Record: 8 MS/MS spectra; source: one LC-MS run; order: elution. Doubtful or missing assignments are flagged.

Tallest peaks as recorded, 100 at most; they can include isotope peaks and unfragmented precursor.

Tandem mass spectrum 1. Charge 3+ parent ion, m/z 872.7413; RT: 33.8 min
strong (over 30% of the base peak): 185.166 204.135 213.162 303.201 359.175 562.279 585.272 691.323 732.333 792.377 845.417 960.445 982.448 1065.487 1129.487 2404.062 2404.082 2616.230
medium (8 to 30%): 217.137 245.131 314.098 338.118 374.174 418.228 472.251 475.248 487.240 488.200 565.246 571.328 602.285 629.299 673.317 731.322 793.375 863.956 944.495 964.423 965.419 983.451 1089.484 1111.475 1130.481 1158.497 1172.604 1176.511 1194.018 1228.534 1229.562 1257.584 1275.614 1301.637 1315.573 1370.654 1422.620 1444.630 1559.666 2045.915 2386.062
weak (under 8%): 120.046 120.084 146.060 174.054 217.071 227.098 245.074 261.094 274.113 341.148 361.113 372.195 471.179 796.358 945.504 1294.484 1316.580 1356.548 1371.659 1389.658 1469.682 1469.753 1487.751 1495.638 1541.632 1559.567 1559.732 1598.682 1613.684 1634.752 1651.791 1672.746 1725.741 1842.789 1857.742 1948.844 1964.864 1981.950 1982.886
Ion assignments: [(204.135, "y2"), (303.201, "y3"), (418.228, "y4"), (475.248, "y5"), (562.279, "y6"), (691.323, "y7"), (792.377, "y8"), (982.448, "y9"), (1129.487, "y10"), (565.246, "y10++"), (1228.534, "y11"), (1315.573, "y12"), (1444.630, "y13"), (1559.666, "y14"), (1672.746, "y15"), (1948.844, "y17"), (2045.915, "y18"), (2404.062, "y21"), (213.162, "b2"), (571.328, "b5"), (944.495, "b8"), (1172.604, "b10"), (1301.637, "b11"), (1487.751, "b13"), (1634.752, "b14"), (673.317, "y7-H2O"), (964.423, "y9-H2O"), (965.419, "y9-NH3"), (1065.487, "y10-CH4SO"), (1111.475, "y10-H2O"), (1541.632, "y14-H2O"), (2386.062, "y21-H2O"), (1194.018, "y21-NH3++"), (1370.654, "b12-H2O"), (1469.753, "b13-H2O"), (185.166, "a2"), (2616.230, "prec"), (245.131, "internal-PF"), (338.118, "internal-M(+15.99)W(+3.99)"), (341.148, "internal-NPE"), (359.175, "internal-PFN"), (374.174, "internal-PEF"), (602.285, "internal-PEFLD"), (731.322, "internal-PEFLDE"), (732.333, "internal-PFNPEF"), (120.084, "immonium F"), (793.375, "y8 M+1"), (945.504, "b8 M+1"), (983.451, "y9 M+1"), (1130.481, "y10 M+1"), (1316.580, "y12 M+1"), (1371.659, "b12-H2O M+1")]
Possible sequences:
1. LVPFNPEFLDESVM(+15.99)W(+3.99)TESGDVGK | 90%
Molecular formula: C117H174N26O40S
Error: -3.1 ppm
Explained intensity: 73%

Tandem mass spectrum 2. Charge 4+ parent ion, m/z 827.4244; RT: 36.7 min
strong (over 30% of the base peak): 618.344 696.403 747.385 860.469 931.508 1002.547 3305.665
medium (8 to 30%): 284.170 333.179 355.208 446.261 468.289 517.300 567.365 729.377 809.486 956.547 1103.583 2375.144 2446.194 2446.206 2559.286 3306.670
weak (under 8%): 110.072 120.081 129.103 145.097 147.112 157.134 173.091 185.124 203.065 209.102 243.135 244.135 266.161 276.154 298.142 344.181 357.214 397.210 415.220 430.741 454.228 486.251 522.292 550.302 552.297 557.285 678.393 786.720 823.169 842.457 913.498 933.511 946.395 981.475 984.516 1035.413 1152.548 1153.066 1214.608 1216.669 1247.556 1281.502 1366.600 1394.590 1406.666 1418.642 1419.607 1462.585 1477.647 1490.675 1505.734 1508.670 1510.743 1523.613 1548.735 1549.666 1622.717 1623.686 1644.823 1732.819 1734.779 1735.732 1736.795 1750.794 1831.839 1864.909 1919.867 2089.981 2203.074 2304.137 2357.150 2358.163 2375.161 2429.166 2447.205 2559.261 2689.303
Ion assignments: [(147.112, "y1"), (284.170, "y2"), (355.208, "y3"), (468.289, "y4"), (567.365, "y5"), (696.403, "y6"), (809.486, "y7"), (956.547, "y8"), (1247.556, "b11"), (129.103, "y1-H2O"), (266.161, "y2-H2O"), (678.393, "y6-H2O"), (110.072, "immonium H"), (120.081, "immonium F")]
Possible sequences:
1. C(+57.02)EEELTAAIETALGEKKDSLC(+57.02)FIEVIAHK with an M+2 precursor | 90%
Molecular formula: C143H234N36O49S2
Explained intensity: 19%

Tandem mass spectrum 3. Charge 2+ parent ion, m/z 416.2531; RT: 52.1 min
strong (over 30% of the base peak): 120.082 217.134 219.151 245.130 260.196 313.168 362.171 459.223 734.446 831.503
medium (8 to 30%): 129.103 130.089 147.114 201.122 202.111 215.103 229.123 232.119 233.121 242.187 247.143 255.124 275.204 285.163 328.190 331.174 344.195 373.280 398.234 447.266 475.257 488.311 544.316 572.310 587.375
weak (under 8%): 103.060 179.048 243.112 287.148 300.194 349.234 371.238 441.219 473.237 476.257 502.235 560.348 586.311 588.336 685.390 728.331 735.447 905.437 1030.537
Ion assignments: [(147.114, "y1"), (260.196, "y2"), (373.280, "y3"), (488.311, "y4"), (587.375, "y5"), (734.446, "y6"), (245.130, "b2"), (344.195, "b3"), (459.223, "b4"), (572.310, "b5"), (685.390, "b6"), (129.103, "y1-H2O"), (130.089, "y1-NH3"), (242.187, "y2-H2O"), (441.219, "b4-H2O"), (217.134, "a2"), (544.316, "a5"), (215.103, "internal-VD"), (219.151, "internal-FV-CO"), (247.143, "internal-FV"), (362.171, "internal-FVD"), (475.257, "internal-FVDI"), (120.082, "immonium F"), (476.257, "internal-FVDI M+1"), (735.447, "y6 M+1")]
Possible sequences:
1. PFVDILK | 99%
Molecular formula: C41H66N8O10
Error: +1.7 ppm
Explained intensity: 70%

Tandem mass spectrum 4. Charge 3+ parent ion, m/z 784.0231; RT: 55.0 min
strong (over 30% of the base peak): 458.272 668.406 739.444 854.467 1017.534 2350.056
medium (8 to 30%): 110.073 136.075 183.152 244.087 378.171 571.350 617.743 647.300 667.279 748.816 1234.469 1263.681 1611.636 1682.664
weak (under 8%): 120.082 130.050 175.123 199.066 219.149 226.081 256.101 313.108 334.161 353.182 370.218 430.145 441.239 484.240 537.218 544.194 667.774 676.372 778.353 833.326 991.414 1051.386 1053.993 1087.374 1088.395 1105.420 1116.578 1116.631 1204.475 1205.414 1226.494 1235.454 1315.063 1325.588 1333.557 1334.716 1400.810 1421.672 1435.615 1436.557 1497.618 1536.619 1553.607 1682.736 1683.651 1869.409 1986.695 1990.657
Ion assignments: [(458.272, "y4"), (571.350, "y5"), (668.406, "y6"), (739.444, "y7"), (854.467, "y8"), (1017.534, "y9"), (1263.681, "y11"), (1334.716, "y12"), (1053.993, "y16++"), (1087.374, "b7"), (544.194, "b7++"), (1234.469, "b8"), (617.743, "b8++"), (1333.557, "b9"), (667.279, "b9++"), (748.816, "b10++"), (1611.636, "b11"), (1682.664, "b12"), (441.239, "y4-NH3"), (226.081, "b2-H2O"), (833.326, "b12-NH3++"), (778.353, "prec-NH3+++"), (2350.056, "prec"), (110.073, "immonium H"), (120.082, "immonium F"), (136.075, "immonium Y")]
Possible sequences:
1. NEC(+305.07)INHAFVYDAPLPVSR | 85%
Molecular formula: C101H152N28O33S2
Error: -1.8 ppm
Explained intensity: 73%

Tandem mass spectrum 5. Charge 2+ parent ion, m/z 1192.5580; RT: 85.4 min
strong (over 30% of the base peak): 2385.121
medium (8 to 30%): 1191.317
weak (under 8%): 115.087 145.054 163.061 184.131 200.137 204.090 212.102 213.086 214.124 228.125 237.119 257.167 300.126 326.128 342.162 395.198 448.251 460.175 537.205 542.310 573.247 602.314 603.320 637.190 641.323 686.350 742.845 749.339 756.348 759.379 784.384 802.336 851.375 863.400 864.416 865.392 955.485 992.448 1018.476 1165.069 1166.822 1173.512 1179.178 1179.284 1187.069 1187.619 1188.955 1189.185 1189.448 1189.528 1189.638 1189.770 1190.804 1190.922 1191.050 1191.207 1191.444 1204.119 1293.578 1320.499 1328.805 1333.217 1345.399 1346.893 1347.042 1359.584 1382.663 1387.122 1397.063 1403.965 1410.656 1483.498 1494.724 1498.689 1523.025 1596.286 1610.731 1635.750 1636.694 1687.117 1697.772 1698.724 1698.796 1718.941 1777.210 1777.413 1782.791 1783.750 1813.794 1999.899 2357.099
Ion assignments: [(602.314, "y5"), (749.339, "y6"), (863.400, "y7"), (992.448, "y8"), (1610.731, "y13"), (1697.772, "y14"), (460.175, "b4"), (573.247, "b5"), (756.348, "b7-NH3"), (603.320, "y5 M+1")]
Possible sequences:
1. NETDLISLDQYVENM(+15.99)PETQK with an M+1 precursor | 90%
Molecular formula: C100H159N25O40S
Explained intensity: 5%

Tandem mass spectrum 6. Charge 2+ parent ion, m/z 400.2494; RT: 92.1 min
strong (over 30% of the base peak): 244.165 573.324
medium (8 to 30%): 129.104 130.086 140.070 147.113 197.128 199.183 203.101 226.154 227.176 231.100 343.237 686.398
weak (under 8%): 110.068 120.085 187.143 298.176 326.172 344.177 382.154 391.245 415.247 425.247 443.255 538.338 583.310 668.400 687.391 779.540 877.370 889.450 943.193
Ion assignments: [(147.113, "y1"), (244.165, "y2"), (343.237, "y3"), (573.324, "y5"), (686.398, "y6"), (227.176, "b2"), (130.086, "y1-NH3"), (226.154, "y2-H2O"), (668.400, "y6-H2O"), (199.183, "a2"), (391.245, "prec-H2O++"), (197.128, "internal-VP"), (203.101, "internal-TE-CO"), (231.100, "internal-TE"), (326.172, "internal-EVP")]
Possible sequences:
1. LLTEVPK | 80%
2. ILDTLPK | 10%
3. IISEIPK | 10%

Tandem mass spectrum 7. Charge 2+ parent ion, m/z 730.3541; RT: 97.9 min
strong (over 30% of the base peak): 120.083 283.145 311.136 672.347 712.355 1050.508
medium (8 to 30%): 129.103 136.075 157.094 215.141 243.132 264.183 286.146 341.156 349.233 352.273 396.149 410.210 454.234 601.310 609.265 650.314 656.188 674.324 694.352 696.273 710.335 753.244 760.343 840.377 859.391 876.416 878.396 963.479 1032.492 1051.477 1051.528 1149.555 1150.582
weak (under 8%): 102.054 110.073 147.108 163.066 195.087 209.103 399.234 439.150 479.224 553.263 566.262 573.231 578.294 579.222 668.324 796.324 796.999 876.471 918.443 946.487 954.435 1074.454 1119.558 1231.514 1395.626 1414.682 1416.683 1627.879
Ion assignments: [(341.156, "y3"), (454.234, "y4"), (601.310, "y5"), (672.347, "y6"), (963.479, "y9"), (1050.508, "y10"), (1149.555, "y11"), (311.136, "b2"), (410.210, "b3"), (859.391, "b8"), (1119.558, "b10"), (1032.492, "y10-H2O"), (479.224, "b4-H2O"), (566.262, "b5-H2O"), (283.145, "a2"), (209.103, "internal-HA"), (110.073, "immonium H"), (120.083, "immonium F"), (136.075, "immonium Y")]
Possible sequences:
1. YFVSSGFAFIHAN | 99%
Molecular formula: C71H94N16O18
Error: +0.3 ppm
Explained intensity: 50%

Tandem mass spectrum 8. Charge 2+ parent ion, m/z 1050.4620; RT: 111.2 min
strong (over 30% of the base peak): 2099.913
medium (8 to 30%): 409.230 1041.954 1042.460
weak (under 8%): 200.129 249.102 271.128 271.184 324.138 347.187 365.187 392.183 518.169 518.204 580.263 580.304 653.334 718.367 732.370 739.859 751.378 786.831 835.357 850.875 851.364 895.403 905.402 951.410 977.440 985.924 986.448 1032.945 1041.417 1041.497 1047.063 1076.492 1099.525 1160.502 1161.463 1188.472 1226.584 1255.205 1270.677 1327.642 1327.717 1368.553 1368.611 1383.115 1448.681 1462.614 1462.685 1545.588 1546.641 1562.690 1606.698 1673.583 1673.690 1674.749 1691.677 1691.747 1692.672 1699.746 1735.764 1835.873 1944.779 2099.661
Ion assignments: [(409.230, "y3"), (895.403, "y7"), (1226.584, "y10"), (1327.642, "y11"), (1735.764, "y12"), (986.448, "y14++"), (365.187, "b3"), (1368.553, "b9"), (1691.677, "b12"), (977.440, "y14-H2O++"), (249.102, "b2-NH3"), (347.187, "b3-H2O"), (1188.472, "b8-NH3"), (1673.690, "b12-H2O"), (1041.954, "prec-NH3++"), (1042.460, "prec-NH3++ M+1"), (1692.672, "b12 M+1")]
Possible sequences:
1. QHVC(+305.07)TFALYAHDPHR | 40%

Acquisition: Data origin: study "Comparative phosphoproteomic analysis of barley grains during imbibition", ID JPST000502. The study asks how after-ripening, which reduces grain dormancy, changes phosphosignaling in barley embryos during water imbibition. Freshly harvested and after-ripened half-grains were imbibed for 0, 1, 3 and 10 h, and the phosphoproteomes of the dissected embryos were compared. Experimental condition: organism: Hordeum vulgare; strain: Golden Promise; material: embryo; extract: phosphopeptide enrichment (HAMMOC, titania). The digest was prepared with trypsin. Which instrument? TripleTOF 5600.